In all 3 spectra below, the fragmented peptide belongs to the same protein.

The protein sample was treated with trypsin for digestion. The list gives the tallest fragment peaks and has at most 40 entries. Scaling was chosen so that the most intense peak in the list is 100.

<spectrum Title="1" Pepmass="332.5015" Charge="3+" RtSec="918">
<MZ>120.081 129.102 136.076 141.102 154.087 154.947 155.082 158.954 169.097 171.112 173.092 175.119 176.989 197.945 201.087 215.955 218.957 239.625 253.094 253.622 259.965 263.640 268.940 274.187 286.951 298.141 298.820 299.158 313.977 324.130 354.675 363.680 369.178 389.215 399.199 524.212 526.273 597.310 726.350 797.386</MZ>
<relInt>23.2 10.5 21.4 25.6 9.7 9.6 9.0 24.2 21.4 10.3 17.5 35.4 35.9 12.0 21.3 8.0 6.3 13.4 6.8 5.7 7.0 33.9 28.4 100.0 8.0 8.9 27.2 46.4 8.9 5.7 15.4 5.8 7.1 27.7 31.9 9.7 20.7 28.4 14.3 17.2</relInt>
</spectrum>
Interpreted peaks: y1 (175.119) | y2 (274.187) | y3 (389.215) | y4 (526.273) | y4 2+ (263.640) | y5 (597.310) | y5 2+ (299.158) | y6 (726.350) | y6 2+ (363.680) | y7 (797.386) | y7 2+ (399.199) | y8 3+ (298.820) | y6-H2O 2+ (354.675) | a2 (171.112) | internal PA-CO (141.102) | internal PA (169.097) | internal AE-CO (173.092) | internal AE (201.087) | internal HD (253.094) | internal PAE (298.141) | internal AHD (324.130) | internal PAEA (369.178)
Interpretation: TPAEAHDVR, 0.99

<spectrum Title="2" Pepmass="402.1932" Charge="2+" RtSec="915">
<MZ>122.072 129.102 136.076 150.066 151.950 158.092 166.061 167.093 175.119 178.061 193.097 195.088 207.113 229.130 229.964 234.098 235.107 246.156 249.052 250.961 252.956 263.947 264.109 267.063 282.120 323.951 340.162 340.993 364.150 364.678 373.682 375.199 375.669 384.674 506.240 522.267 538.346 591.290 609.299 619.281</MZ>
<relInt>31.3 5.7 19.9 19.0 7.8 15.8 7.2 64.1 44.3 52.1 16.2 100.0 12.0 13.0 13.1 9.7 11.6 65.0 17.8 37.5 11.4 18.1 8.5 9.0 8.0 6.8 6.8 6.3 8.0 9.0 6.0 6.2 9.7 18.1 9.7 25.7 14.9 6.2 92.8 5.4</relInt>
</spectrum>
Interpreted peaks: y1 (175.119) | y2 (246.156) | y3 (375.199) | y4 (522.267) | y5 (609.299) | y6 2+ (373.682) | b2 (195.088) | b3 (282.120) | y1-NH3 (158.092) | y2-NH3 (229.130) | y5-H2O (591.290) | y6-H2O 2+ (364.678) | b3-H2O (264.109) | a2 (167.093) | internal SF-CO (207.113) | internal SF (235.107) | internal SFE (364.150)
Interpretation: GHSFEAR, 0.99

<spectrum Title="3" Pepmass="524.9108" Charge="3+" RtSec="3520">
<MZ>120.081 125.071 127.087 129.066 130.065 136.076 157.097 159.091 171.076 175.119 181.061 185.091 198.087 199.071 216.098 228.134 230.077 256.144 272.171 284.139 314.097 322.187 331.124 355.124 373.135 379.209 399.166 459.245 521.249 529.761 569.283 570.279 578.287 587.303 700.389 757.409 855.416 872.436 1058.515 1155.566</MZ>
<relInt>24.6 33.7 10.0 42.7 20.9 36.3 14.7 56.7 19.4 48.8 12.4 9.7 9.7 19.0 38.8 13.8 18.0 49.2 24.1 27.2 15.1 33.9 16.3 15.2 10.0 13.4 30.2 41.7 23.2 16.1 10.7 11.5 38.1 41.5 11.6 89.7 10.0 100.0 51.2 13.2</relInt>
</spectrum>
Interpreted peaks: y1 (175.119) | y2 (322.187) | y3 (459.245) | y4 (587.303) | y5 (700.389) | y6 (757.409) | y6 2+ (379.209) | y7 (872.436) | y8 (1058.515) | y8 2+ (529.761) | y9 (1155.566) | y9 2+ (578.287) | b2 (216.098) | b3 (331.124) | y4-NH3 (570.279) | y7-NH3 (855.416) | y8-NH3 2+ (521.249) | y9-H2O 2+ (569.283) | b2-H2O (198.087) | b2-NH3 (199.071) | b3-NH3 (314.097) | internal SP-CO (157.097) | internal SP (185.091) | internal ND (230.077) | internal PW-CO (256.144) | internal PW (284.139) | internal PWD (399.166) | immonium F (120.081) | immonium W (159.091)
Interpretation: TNDSPWDGLQHFR, 0.99

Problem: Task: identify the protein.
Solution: 3-methylcrotonyl CoA carboxylase (PTSG_07327, F2UJ36, Salpingoeca rosetta).

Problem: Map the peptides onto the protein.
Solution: GHSFEAR (290-296), TPAEAHDVR (318-326), TNDSPWDGLQHFR (439-451).

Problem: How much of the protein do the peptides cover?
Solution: Residues covered: 29; residues in the protein: 619; coverage: 5%.